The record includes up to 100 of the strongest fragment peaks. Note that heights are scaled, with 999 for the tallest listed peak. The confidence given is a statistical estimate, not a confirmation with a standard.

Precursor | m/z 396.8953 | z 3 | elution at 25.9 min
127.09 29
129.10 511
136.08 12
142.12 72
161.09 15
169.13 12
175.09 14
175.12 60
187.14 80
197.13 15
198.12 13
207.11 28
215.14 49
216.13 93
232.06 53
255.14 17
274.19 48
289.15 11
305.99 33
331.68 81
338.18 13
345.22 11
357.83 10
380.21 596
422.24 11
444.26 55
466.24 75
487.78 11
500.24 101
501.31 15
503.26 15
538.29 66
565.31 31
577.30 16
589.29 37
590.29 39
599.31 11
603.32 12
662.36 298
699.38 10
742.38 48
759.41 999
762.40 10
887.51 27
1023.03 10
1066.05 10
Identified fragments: y1 +R (175.12) | y2 +Y (338.18) | y3 +Q (466.24) | y4 +V (565.31) | y5 +P (662.36) | y5²⁺ (331.68) | y6 +P (759.41) | y6²⁺ (380.21) | y7 +K (887.51) | y7²⁺ (444.26) | y8²⁺ +S (487.78) | y9²⁺ +T (538.29) | b2 +IT (215.14) | y6-NH3 (742.38) | b2-H2O (197.13) | a2 (187.14) | internal SK-H2O (198.12) | internal SK (216.13) | internal PPVQ (422.24) | immonium Y (136.08)
First choice: ITSKPPVQYR
Confidence: almost certain, 99%
Modified residues: none; Molecular formula: C54H89N15O15; Theoretical neutral mass: 1187.6663 Da; Cleavages seen: 9 of 9; Precursor neutral mass: 1187.664 Da

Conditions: The biological source of the sample is Homo sapiens. Peptides were fragmented with HCD.